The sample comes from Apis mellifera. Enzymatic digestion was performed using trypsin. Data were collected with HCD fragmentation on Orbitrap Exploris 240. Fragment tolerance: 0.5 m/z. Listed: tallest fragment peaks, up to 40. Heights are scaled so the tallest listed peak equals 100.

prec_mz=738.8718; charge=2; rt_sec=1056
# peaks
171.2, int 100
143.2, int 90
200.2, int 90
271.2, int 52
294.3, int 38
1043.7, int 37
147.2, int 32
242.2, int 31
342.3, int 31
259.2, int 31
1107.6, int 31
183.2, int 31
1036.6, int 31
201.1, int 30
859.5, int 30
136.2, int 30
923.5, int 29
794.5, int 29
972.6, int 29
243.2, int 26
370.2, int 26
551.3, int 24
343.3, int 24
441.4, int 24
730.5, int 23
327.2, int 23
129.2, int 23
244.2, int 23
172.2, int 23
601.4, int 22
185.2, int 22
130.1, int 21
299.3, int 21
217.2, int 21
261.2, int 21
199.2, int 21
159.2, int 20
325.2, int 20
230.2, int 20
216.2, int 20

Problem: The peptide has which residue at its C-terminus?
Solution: Lysine [K].

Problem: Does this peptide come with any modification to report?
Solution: Yes. The peptide carries the following: oxidation on M13.

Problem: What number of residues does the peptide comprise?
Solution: Peptide length = 14 residues.

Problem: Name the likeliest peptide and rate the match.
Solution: AVAQALEENGSLM(+15.99)K - 99%

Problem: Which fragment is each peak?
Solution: {"b2": 171.2, "a2": 143.2, "y2": 294.3, "y1": 147.2, "b3": 242.2, "a4": 342.3, "y10": 1107.6, "y9": 1036.6, "y8": 923.5, "y7": 794.5, "b4": 370.2, "y5": 551.3, "b5": 441.4, "y1-H2O": 129.2}